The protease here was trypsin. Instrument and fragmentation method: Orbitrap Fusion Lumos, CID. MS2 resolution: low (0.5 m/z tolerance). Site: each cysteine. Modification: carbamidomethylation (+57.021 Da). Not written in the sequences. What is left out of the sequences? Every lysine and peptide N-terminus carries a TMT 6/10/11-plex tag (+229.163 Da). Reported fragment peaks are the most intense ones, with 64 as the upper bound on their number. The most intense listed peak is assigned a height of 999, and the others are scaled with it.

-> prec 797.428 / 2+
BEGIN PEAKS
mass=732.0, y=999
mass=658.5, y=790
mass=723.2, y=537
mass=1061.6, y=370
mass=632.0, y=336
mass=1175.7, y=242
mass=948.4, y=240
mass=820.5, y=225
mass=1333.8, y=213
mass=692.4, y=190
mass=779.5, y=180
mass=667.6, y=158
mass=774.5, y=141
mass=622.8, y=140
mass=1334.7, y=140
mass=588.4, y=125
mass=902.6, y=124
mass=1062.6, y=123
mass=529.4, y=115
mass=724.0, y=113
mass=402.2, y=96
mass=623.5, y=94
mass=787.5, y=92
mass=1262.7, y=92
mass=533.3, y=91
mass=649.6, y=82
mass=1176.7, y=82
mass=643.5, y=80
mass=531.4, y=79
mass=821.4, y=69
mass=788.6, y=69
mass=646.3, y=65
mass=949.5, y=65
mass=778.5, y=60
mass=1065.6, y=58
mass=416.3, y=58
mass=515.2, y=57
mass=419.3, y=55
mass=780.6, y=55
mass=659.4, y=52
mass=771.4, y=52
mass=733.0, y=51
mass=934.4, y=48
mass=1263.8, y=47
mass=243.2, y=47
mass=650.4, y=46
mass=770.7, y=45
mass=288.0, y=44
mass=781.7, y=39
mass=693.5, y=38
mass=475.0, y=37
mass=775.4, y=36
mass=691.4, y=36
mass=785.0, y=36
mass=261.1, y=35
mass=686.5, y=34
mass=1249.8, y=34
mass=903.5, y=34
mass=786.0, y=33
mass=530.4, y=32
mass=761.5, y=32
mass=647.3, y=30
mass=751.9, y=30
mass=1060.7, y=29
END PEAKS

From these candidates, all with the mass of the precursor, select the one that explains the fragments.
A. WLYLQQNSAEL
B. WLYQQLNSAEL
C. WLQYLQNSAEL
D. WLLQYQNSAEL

Candidate B, WLYQQLNSAEL.

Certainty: 99%
Peak labels:
1061.6	b6
1175.7	b7
948.4	b5
820.5	b4
1333.8	b9
692.4	b3
774.5	y7
1334.7	b9 iso1
902.6	y8
1062.6	b6 iso1
529.4	b2
1262.7	b8
533.3	y5
1176.7	b7 iso1
821.4	b4 iso1
646.3	y6
949.5	b5 iso1
1065.6	y9
416.3	b1
515.2	y5-H2O
419.3	y4
1263.8	b8 iso1
243.2	y2-H2O
693.5	b3 iso1
775.4	y7 iso1
261.1	y2
903.5	y8 iso1
530.4	b2 iso1
647.3	y6 iso1